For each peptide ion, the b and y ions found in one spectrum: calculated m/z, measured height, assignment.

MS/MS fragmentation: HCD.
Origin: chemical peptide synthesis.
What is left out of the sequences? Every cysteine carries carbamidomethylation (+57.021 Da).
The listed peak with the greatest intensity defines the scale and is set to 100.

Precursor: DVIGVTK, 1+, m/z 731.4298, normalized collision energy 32
147.11 (7%) (y1)
215.10 (32%) (b2)
248.16 (48%) (y2)
328.19 (16%) (b3)
347.23 (13%) (y3)
385.21 (100%) (b4)
404.25 (62%) (y4)
484.28 (13%) (b5)
517.33 (30%) (y5)
585.32 (7%) (b6)
616.40 (6%) (y6)

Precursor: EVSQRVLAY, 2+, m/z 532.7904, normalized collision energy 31
182.08 (88%) (y1)
229.12 (16%) (b2)
253.12 (53%) (y2)
350.19 (6%) (b6^2)
366.20 (3%) (y3)
375.22 (4%) (y6^2)
406.73 (2%) (b7^2)
442.25 (3%) (b8^2)
468.27 (3%) (y8^2)
600.31 (4%) (b5)
621.37 (11%) (y5)
699.38 (14%) (b6)
749.43 (10%) (y6)
812.46 (32%) (b7)
836.46 (100%) (y7)
883.50 (32%) (b8)
935.53 (5%) (y8)

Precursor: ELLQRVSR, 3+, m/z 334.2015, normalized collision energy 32
175.12 (16%) (y1)
259.16 (19%) (y4^2)
262.15 (15%) (y2)
323.19 (71%) (y5^2)
361.22 (24%) (y3)
379.74 (100%) (y6^2)
436.28 (9%) (y7^2)

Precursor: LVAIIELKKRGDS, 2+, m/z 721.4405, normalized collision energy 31
213.16 (48%) (b2)
284.20 (100%) (b3)
397.28 (38%) (b4)
434.20 (17%) (y4)
466.76 (5%) (y8^2)
510.36 (7%) (b5)
523.30 (26%) (y9^2)
562.29 (27%) (y5)
579.85 (31%) (y10^2)
582.89 (9%) (b10^2)
611.41 (5%) (b11^2)
615.36 (100%) (y11^2)
639.41 (10%) (b6)
664.90 (21%) (y12^2)
668.92 (36%) (b12^2)
690.39 (26%) (y6)
752.49 (3%) (b7)
803.47 (30%) (y7)
932.52 (59%) (y8)
1008.68 (3%) (b9)
1045.60 (69%) (y9)
1158.68 (15%) (y10)
1229.72 (34%) (y11)

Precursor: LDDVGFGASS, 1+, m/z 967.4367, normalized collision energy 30
193.08 (17%) (y2)
229.12 (14%) (b2)
264.12 (5%) (y3)
321.14 (8%) (y4)
344.15 (100%) (b3)
443.21 (12%) (b4)
468.21 (19%) (y5)
500.24 (23%) (b5)
525.23 (18%) (y6)
624.30 (6%) (y7)
647.30 (11%) (b6)
704.33 (8%) (b7)
775.36 (11%) (b8)
862.39 (3%) (b9)

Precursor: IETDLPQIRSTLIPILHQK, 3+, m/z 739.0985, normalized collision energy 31
147.11 (4%) (y1)
243.13 (90%) (b2)
275.17 (11%) (y2)
344.18 (7%) (b3)
368.23 (19%) (y6^2)
412.23 (33%) (y3)
459.21 (19%) (b4)
525.31 (17%) (y4)
572.29 (5%) (b5)
638.40 (4%) (y5)
653.40 (5%) (y11^2)
709.95 (2%) (y12^2)
735.45 (80%) (y6)
773.98 (2%) (y13^2)
822.50 (95%) (y14^2)
848.54 (7%) (y7)
879.04 (54%) (y15^2)
936.56 (21%) (y16^2)
987.08 (100%) (y17^2)
1051.60 (32%) (y18^2)
1254.67 (2%) (b11)
1367.75 (4%) (b12)
1480.84 (1%) (b13)

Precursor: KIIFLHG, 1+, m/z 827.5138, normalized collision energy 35
213.10 (100%) (y2)
242.19 (9%) (b2)
326.18 (26%) (y3)
355.27 (14%) (b3)
473.25 (25%) (y4)
502.34 (18%) (b4)
586.33 (11%) (y5)
615.42 (24%) (b5)
699.42 (3%) (y6)
752.48 (15%) (b6)